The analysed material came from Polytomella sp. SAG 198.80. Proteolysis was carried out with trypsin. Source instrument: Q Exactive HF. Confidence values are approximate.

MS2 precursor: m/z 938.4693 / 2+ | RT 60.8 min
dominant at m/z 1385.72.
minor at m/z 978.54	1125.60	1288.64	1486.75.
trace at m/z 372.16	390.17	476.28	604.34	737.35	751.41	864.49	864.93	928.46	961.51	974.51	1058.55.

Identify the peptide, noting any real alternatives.
ELM[Oxidation]TPYFNLFQSLTR [almost certain]

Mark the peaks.
372.16  b3-H2O
390.17  b3
476.28  y4
604.34  y5
751.41  y6
864.49  y7
864.93  y14-H2O++
961.51  y8-NH3
978.54  y8
1125.60  y9
1385.72  y11
1486.75  y12

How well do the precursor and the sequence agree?
Theory gives m/z 938.4691; the error is then +0.2 ppm.

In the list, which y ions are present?
y4, y5, y6, y7, y8, y9, y11 and y12.

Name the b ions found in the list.
b3.

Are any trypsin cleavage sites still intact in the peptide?
Missed cleavages: none.